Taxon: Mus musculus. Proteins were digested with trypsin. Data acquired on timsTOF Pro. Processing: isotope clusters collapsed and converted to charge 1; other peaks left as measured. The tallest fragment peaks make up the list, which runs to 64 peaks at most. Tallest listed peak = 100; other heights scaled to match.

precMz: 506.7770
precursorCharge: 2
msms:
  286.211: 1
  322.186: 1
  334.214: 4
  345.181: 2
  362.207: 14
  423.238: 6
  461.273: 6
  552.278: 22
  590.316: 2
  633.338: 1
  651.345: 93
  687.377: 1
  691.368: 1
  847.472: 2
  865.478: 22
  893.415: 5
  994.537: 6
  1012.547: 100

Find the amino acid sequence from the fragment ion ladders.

The precursor m/z of 506.7770 at charge 2+ translates to a neutral mass of 1011.539 Da.

y ions read from the C-terminal end; the starting point is water plus a proton (19.018):
y2 322.186: +303.168 = possibly F + R (order not shown)
y3 423.238: +101.052 = T
y4 552.278: +129.040 = E
y5 651.345: +99.067 = V
y(n) 865.478: +214.133 = possibly L/I + T (order not shown)
What remains between the final y ion and the whole peptide (MH+)? 147.07 = F

Reading the b ions from the N-terminus, with a proton (1.007) as the start:
b(n) 362.207: +361.200 = an unassigned stretch
b(n) 461.273: +99.066 = V
b(n) 590.316: +129.043 = E
b(n) 691.368: +101.052 = T
Delta mass, final b ion to full peptide (MH+ minus water): 303.17 = possibly F + R (order not shown)

What the steps support is F(214.133 Da)VET(303.168 Da); they leave the rest open.

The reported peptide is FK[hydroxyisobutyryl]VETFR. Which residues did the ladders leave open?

214.133 Da is K[hydroxyisobutyryl], whose residues add up to 214.132.
303.168 Da is FR, whose residues add up to 303.170.
Calculated mass 1011.539 Da; observed 1011.539 Da.

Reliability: 90%
Fragment ions: 322.186: y2, 334.214: a2, 345.181: b2-NH3, 362.207: b2, 423.238: y3, 461.273: b3, 552.278: y4, 590.316: b4, 633.338: y5-H2O, 651.345: y5, 691.368: b5, 847.472: y6-H2O, 865.478: y6, 1012.547: prec